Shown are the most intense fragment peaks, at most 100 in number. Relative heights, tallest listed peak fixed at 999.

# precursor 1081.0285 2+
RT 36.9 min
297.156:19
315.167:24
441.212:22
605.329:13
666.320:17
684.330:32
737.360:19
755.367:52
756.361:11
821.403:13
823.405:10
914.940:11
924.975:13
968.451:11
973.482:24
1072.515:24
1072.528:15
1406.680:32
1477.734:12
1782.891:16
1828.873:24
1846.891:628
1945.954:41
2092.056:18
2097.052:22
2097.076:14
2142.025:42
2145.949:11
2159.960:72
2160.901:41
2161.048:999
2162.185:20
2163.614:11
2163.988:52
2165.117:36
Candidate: NTVPGSQAPDLM[Oxidation]ITDSNGSIK
Certainty: probable
Mods: oxidation on M12 | Theoretical neutral mass: 2160.0369 Da | Precursor mass error: +2.6 ppm | Explained intensity: 84% | Bond coverage: 6 of 20 | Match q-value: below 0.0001 | Neutral mass: 2160.042 Da
Peak labels:
297.156 → b3-H2O
315.167 → b3
441.212 → int. PGSQA
605.329 → y6
666.320 → b7-H2O
684.330 → b7
737.360 → b8-H2O
755.367 → b8
821.403 → y8
914.940 → y18-H2O²⁺
973.482 → y19²⁺
1072.515 → precursor-NH3²⁺
1406.680 → y13
1477.734 → y14
1782.891 → y18-CH4SO
1828.873 → y18-H2O
1846.891 → y18
1945.954 → y19
2161.048 → precursor

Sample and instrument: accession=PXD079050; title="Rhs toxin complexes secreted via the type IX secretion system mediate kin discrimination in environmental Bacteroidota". Sample from Chryseobacterium nematophagum. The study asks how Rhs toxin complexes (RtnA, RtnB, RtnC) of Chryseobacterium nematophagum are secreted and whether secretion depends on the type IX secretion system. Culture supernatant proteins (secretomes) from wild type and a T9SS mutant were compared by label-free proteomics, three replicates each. Conditions of this sample: material: culture supernatant (secreted proteins); time: overnight culture; extract: TCA precipitation. Enzyme used for proteolysis: trypsin. MS used: timsTOF HT.